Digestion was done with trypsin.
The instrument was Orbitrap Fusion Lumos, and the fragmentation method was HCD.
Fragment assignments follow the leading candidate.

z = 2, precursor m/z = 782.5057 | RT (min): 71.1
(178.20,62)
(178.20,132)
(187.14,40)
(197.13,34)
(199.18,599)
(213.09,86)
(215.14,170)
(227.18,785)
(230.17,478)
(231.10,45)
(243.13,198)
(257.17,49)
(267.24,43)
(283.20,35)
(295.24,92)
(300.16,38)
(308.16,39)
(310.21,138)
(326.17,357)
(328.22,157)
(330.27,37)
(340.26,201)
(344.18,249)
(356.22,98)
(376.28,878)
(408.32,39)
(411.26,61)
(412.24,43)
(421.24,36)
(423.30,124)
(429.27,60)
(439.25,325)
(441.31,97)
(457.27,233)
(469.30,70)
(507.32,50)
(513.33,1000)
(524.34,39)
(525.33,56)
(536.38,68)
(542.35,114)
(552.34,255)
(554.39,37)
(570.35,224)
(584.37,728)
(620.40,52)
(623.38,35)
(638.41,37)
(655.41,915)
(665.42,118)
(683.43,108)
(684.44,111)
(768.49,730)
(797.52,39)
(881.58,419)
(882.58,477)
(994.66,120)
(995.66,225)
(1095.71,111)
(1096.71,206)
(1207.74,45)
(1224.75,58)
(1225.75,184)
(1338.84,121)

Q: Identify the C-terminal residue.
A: Lysine (K)

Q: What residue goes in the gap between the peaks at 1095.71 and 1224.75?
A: The gap comes to 129.04. The residue that fits is glutamate (E), residue mass 129.04.

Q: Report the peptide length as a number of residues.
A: Residues: 12.

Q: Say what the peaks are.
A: {"187.14": "int TL-CO", "197.13": "int TL-H2O", "199.18": "a2+", "213.09": "int ET-H2O", "215.14": "int TL", "227.18": "b2+", "230.17": "tag ion", "231.10": "int ET", "243.13": "int LE", "310.21": "int TLL-H2O", "326.17": "int LET-H2O", "328.22": "int TLL", "340.26": "b3+", "344.18": "int LET", "356.22": "int LLE", "376.28": "y1+", "441.31": "a4+", "457.27": "int LLET", "469.30": "b4+", "513.33": "y2+", "542.35": "a5+", "552.34": "b5-H2O+", "570.35": "b5+", "584.37": "y3+", "655.41": "y4+", "665.42": "b6-H2O+", "683.43": "b6+", "768.49": "y5+", "881.58": "y6+", "994.66": "y7+", "1095.71": "y8+", "1224.75": "y9+"}

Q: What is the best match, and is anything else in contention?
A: ILLETLLLAAHK[TMT6plex]
Probability correct: 0.99

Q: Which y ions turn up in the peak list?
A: y1, y2, y3, y4, y5, y6, y7, y8 and y9.